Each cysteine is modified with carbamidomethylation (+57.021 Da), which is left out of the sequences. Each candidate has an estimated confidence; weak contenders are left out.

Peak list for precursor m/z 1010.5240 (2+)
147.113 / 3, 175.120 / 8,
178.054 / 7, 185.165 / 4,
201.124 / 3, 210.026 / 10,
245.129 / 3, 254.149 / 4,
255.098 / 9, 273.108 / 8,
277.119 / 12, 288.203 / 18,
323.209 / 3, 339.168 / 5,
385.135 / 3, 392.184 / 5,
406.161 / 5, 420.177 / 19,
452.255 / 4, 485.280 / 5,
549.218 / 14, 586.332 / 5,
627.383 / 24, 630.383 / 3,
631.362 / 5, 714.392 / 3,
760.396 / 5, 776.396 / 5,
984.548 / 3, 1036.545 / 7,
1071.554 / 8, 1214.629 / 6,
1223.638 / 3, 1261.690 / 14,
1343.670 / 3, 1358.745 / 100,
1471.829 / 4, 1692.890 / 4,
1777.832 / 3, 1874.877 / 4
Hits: {"[Acetyl]-TEFELPPKYITAANDLR": "99%"}
Modified residues: acetylation on the N-terminus | Monoisotopic mass: 2019.0313 Da | Precursor mass error: +1.1 ppm | Matched intensity: 64% | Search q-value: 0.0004 | Protein's organism: Saccharomyces cerevisiae | Observed mass: 2019.033 Da | Order taken from the database: T1-E2, P7-K8, Y9-I10, T11-D15
Annotated peaks:
y1 175.120
y2 288.203
y7 760.396
y9 1036.545
y11 1261.690
y12 1358.745
y13 1471.829
b2 273.108
b3 420.177
b4 549.218
b2-H2O 255.098
a3 392.184
internal EF 277.119
internal PPK 323.209
internal EFE 406.161

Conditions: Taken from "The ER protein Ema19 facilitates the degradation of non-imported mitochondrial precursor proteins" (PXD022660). Species listed for the study: Chlamydomonas reinhardtii and Saccharomyces cerevisiae. Recorded for this sample: material: cell lysate; medium: full medium with 2% glucose; extract: GFP-Trap co-immunoprecipitation, on-bead tryptic digest. Proteolysis: trypsin. Mass spectrometer used: Q Exactive HF. The peak lists were processed by MaxQuant, which moves fragments of known charge to their 1+ m/z.